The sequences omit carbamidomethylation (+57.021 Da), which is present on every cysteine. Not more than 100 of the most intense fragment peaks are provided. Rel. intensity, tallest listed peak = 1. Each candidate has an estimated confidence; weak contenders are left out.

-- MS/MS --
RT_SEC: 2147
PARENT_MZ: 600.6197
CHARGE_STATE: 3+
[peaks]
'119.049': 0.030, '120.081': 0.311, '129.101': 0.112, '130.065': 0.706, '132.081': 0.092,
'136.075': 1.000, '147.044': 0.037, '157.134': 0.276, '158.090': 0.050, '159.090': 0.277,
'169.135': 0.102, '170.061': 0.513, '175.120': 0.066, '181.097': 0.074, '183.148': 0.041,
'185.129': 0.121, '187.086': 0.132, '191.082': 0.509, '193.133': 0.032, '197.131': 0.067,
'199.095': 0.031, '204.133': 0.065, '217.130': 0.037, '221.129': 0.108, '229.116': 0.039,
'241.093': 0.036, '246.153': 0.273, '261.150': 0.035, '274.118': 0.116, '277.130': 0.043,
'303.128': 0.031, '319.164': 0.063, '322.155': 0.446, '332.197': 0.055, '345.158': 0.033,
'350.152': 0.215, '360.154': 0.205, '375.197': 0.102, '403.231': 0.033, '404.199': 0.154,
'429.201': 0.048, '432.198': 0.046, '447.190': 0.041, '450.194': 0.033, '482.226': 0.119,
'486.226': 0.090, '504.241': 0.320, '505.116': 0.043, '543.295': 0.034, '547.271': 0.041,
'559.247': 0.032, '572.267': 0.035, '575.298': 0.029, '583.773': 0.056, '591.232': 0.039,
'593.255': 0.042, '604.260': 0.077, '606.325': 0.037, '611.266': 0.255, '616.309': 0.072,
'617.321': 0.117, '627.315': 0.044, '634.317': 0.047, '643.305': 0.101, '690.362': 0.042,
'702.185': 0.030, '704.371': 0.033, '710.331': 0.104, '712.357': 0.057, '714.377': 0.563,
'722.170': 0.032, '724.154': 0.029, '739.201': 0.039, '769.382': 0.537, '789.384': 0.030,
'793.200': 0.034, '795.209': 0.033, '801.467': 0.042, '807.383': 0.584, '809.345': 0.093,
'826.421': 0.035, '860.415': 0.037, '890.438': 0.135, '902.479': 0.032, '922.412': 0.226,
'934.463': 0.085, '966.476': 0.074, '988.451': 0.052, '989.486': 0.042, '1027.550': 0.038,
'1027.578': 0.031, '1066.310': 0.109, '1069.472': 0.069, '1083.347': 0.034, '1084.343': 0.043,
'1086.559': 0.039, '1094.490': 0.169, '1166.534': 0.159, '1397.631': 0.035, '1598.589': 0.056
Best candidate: AIFASGSPFDPVEYDGK (prob. 0.99)
Modifications: none
Molecular formula: C83H118N18O27
Theoretical neutral mass: 1798.8414 Da
Precursor mass error: -2.3 ppm
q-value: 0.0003
From protein: Malic enzyme (E6C27_scaffold82G003800, A0A5A7VH34)
Precursor neutral mass: 1798.837 Da
Interpreted peaks: 120.08 is immonium F, 129.10 is y1-18, 136.08 is immonium Y, 157.13 is a2, 185.13 is b2, 204.13 is y2, 303.13 is int ASGS, 319.16 is y3, 332.20 is b3, 360.15 is int PFD, 403.23 is b4, 404.20 is y7^2, 482.23 is y4, 583.77 is y10^2, 593.26 is y5-18, 604.26 is int PVEYD, 606.33 is a7, 611.27 is y5, 616.31 is b7-18, 634.32 is b7, 710.33 is y6, 789.38 is y7-18, 807.38 is y7, 860.42 is b9-18, 922.41 is y8, 1069.47 is y9, 1166.53 is y10, 1397.63 is y13

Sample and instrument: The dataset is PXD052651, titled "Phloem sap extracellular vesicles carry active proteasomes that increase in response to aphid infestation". The sample derives from Cucumis melo var. momordica. Sample conditions: material: phloem sap extracellular vesicles. The digest was prepared with trypsin. Spectra from TripleTOF 5600.